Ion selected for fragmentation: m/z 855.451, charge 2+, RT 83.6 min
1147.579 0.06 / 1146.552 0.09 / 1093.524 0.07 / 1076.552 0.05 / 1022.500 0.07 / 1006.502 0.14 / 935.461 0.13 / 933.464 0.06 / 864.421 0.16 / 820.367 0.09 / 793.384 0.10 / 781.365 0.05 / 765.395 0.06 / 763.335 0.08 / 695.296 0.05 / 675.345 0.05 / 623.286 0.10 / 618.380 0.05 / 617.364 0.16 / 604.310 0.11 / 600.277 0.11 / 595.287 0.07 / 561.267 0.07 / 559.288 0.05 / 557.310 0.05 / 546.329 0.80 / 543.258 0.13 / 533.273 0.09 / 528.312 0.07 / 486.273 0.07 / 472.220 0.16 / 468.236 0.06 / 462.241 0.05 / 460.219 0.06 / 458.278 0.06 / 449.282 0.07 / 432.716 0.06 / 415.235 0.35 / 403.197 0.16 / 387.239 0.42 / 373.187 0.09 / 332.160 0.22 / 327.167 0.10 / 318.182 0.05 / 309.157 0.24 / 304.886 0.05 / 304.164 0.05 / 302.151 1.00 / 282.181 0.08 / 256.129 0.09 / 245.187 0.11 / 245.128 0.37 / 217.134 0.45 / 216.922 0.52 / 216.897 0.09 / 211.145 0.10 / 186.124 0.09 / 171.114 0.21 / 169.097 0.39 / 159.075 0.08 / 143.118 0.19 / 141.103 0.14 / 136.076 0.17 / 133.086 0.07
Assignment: SAPAYAGYGLAAAPFGLL
Probability correct: 99%
Other contenders: none close
Modifications: none | Chemical formula: C82H120N18O22 | Monoisotopic mass: 1708.8825 Da | Explained intensity: 51% | Bonds covered: 10 of 17 | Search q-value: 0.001 | Protein: Cuticle protein 16.5 (HERILL_LOCUS4716, A0A7R8YQF6) | Residues: 66-83 | Order taken from the database: S1-A2, Y5-A6, G7-Y8, G9-A11, F15-G16
Matched peaks: y2 245.187, y4 449.282, y5 546.329, y6 617.364, b2 159.075, b3 256.129, b4 327.167, b6 561.267, b8 781.365, b11 1022.500, b12 1093.524, b4-H2O 309.157, b5-H2O 472.220, b6-H2O 543.258, b7-H2O 600.277, b8-H2O 763.335, b9-H2O 820.367, b10-H2O 933.464, b13-H2O 1146.552, a6 533.273, internal PFG 302.151, internal FGL 318.182, internal PAY 332.160, internal APFG 373.187, internal APAY 403.197, internal PFGL 415.235, internal PAYAG 460.219, internal PAYAGY 623.286, immonium Y 136.076

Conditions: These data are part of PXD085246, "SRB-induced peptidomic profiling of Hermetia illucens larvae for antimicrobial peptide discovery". Species sampled: Hermetia illucens. The study looks for antimicrobial peptides that black soldier fly larvae make when challenged with the sulfate-reducing bacterium Desulfovibrio vulgaris. Fifth-instar larvae injected with D. vulgaris were compared with untreated control larvae by peptidomics, and upregulated peptides were screened as antimicrobial candidates. The sample: material: whole larvae; time: fifth-instar larvae, 24 h after challenge; treatment: untreated control; extract: 8 M urea lysate, ultrafiltration filtrate (peptides). Data were acquired on peptides that had not been treated with a protease. Precursors were fragmented using HCD; instrument: Q Exactive HF-X.